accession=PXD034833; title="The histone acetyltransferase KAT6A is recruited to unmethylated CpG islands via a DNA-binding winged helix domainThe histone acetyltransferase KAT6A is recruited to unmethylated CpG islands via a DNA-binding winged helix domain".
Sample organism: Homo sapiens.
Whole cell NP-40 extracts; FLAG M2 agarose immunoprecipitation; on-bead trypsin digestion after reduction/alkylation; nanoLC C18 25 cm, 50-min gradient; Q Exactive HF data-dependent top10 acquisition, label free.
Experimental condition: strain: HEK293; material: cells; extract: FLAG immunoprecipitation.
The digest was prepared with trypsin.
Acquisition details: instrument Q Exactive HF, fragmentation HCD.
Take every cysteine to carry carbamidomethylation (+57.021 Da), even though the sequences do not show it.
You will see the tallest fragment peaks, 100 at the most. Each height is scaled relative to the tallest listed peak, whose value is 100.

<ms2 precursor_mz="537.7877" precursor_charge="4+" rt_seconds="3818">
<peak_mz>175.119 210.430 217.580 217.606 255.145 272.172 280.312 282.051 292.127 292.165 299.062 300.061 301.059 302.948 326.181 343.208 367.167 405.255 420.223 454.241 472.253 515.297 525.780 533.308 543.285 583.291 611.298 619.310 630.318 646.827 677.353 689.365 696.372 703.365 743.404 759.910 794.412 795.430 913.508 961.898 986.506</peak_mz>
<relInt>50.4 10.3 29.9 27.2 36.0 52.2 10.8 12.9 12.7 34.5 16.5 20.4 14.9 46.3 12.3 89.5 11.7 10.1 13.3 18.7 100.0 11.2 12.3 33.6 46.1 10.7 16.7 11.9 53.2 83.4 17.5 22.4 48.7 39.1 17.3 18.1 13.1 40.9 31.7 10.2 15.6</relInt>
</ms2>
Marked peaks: 175.119 y1, 272.172 y2, 343.208 y3, 472.253 y4, 543.285 y5, 630.318 y6, 743.404 y7, 913.508 y9, 525.780 y10 2+, 677.353 y13 2+, 292.127 b3, 420.223 b4, 533.308 b5, 696.372 b6, 795.430 b7, 646.827 b12 2+, 703.365 b13 2+, 759.910 b14 2+, 255.145 y2-NH3, 326.181 y3-NH3, 454.241 y4-H2O, 515.297 b5-H2O, 794.412 b15-H2O 2+, 292.165 int(YK)
Candidates:
1) GAYKIYVMATHGILSAEAPR [0.99]
Modifications: none
Theoretical neutral mass: 2147.1197 Da
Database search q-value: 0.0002
Taxon: Homo sapiens
Observed mass: 2147.122 Da
Stretches of unproven order: G1-Y3, M8-T10